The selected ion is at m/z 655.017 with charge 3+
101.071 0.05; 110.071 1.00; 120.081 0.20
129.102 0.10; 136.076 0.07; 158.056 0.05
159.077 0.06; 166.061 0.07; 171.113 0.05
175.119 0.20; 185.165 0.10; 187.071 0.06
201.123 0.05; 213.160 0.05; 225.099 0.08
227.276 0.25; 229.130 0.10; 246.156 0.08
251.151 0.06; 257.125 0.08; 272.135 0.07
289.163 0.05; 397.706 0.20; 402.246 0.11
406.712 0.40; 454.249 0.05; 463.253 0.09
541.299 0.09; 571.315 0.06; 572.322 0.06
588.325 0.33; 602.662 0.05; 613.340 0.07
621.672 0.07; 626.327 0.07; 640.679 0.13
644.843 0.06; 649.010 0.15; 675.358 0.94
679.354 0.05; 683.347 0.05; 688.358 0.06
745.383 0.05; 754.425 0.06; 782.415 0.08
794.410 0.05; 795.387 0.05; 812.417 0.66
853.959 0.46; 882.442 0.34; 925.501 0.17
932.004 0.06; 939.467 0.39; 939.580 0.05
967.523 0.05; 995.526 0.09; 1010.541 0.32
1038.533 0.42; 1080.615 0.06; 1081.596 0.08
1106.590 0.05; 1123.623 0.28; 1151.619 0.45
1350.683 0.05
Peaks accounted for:
110.071,imm(H)
675.358,y5
812.417,y6
853.959,y15++
1151.619,b12
1038.533,b11
406.712,y6++
939.467,b10
882.442,b9
588.325,y4
1010.541,a11
1123.623,a12
397.706,y6-H2O++
175.119,y1
925.501,y7
649.010,parent-H2O+++
402.246,y3
229.130,a3
185.165,internal VI-CO
541.299,y9++
463.253,y7++
225.099,internal HS
1081.596,y9
257.125,b3
621.672,y17+++
613.340,b6
272.135,y2-NH3
688.358,b14++
644.843,b13++
251.151,internal IH
932.004,y17++
679.354,b14-H2O++
795.387,y6-NH3
289.163,y2
602.662,y16+++
794.410,y6-H2O
1350.683,y12
213.160,internal VI
158.056,b2
454.249,y7-H2O++
745.383,y13-NH3++
201.123,internal SL
Interpretation: (carb)-GGVSLRPGDGVIHSWLNR
Estimated confidence: 80%
Lower-ranked matches: something unlisted (prob. 20%)
Observed mass: 1962.029 Da

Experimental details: Digestion protease: trypsin. Ion dissociation was performed by HCD.